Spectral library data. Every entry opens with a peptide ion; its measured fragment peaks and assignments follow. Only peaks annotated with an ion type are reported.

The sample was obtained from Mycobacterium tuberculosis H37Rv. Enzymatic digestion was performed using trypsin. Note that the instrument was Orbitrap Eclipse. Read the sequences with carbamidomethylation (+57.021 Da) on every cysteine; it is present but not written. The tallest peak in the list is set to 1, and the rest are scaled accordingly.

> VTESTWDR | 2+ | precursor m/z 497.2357
158.092;0.05 y1-NH3
159.091;0.10 W immonium
173.128;0.38 a2
175.119;0.37 y1
183.113;0.17 b2-H2O
201.123;0.20 b2
272.133;0.07 y2-H2O
290.146;0.07 y2
312.157;0.06 b3-H2O
438.697;0.06 y7-H2O++
459.199;0.04 y3-NH3
476.224;0.15 y3
577.276;0.19 y4
646.299;0.04 y5-H2O
664.307;0.75 y5
775.340;0.20 y6-H2O
793.350;1.00 y6
876.383;0.07 y7-H2O
894.396;0.66 y7
Match probability: 0.99

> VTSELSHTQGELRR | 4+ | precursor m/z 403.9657
110.071;0.62 H immonium
158.092;0.15 y1-NH3
173.128;0.28 a2
175.119;1.00 y1
201.123;0.12 b2
222.656;0.26 y3++
287.135;0.08 internal-TQG
332.849;0.12 y8+++
338.183;0.09 internal-LSH
361.861;0.12 y9+++
417.203;0.44 b4
421.725;0.08 y7-NH3++
430.241;0.35 y7++
490.260;0.12 y8-NH3++
492.243;0.58 b9++
498.771;0.37 y8++
533.278;0.41 y9-H2O++
542.288;0.79 y9++
556.316;0.41 y4-NH3
589.827;0.12 y10-H2O++
590.318;0.17 y10-NH3++
598.830;0.66 y10++
613.345;0.12 y5-NH3
654.347;0.22 y11-H2O++
663.351;0.41 y11++
698.357;0.16 y12-NH3++
706.869;0.25 y12++
842.446;0.27 y7-NH3
Match probability: 0.99

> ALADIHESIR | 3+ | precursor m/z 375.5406
110.071;0.52 H immonium
157.134;0.62 a2
158.092;0.11 y1-NH3
175.119;0.45 y1
185.129;0.12 b2
271.177;0.06 y2-NH3
288.203;0.05 y2
300.156;0.07 internal-LAD
321.173;1.00 y5++
336.131;0.03 internal-HES-H2O
354.143;0.04 internal-HES
366.178;0.04 internal-DIH
377.715;0.13 y6++
380.192;0.03 internal-IHE
435.228;0.08 y7++
437.215;0.06 internal-ADIH
467.223;0.04 internal-IHES
470.748;0.07 y8++
486.268;0.11 y4-H2O
487.255;0.04 y4-NH3
504.279;0.97 y4
624.310;0.08 y5-NH3
641.337;0.76 y5
754.422;0.16 y6
869.444;0.09 y7
940.480;0.03 y8
Match probability: 0.99